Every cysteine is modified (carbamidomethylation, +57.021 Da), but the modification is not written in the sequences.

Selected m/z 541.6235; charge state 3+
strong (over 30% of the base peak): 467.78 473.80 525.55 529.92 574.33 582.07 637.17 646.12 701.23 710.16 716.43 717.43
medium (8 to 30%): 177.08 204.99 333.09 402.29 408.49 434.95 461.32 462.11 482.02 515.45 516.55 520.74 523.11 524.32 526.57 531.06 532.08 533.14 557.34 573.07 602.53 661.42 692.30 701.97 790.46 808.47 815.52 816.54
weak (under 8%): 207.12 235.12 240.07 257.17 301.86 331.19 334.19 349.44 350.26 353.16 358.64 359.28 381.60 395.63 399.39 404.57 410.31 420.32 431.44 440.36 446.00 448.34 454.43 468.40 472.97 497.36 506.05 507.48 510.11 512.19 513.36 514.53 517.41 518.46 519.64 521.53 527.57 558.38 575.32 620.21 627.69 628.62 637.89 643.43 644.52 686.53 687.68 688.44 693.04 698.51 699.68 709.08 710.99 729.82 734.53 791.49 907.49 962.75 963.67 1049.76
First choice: GFQQISFVNS[-18.0106]IATTK, 80%
Observed mass: 1621.849 Da
Ion assignments:
| m/z | ion |
|---|---|
| 177.08 | a2 |
| 204.99 | b2 |
| 333.09 | b3 |
| 402.29 | y4-H2O |
| 408.49 | y8 2+ |
| 420.32 | y4 |
| 461.32 | b4 |
| 482.02 | y9 2+ |
| 516.55 | y10-H2O 2+ |
| 525.55 | y10 2+ |
| 557.34 | b5-NH3 |
| 558.38 | b5-NH3 iso1 |
| 573.07 | y11-H2O 2+ |
| 574.33 | b5 |
| 575.32 | b5 iso1 |
| 582.07 | y11 2+ |
| 602.53 | b11 2+ |
| 646.12 | y12 2+ |
| 661.42 | b6 |
| 710.16 | y13 2+ |
| 716.43 | y7 |
| 790.46 | b7-H2O |
| 791.49 | b7-H2O iso1 |
| 808.47 | b7 |
| 815.52 | y8 |
| 907.49 | b8 |

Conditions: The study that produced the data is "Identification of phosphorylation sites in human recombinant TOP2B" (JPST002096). The sample was obtained from Homo sapiens. The enzyme used for digestion was trypsin. The method of fragmentation was CID. Fragments were measured at unit resolution, so match them within 0.5 m/z.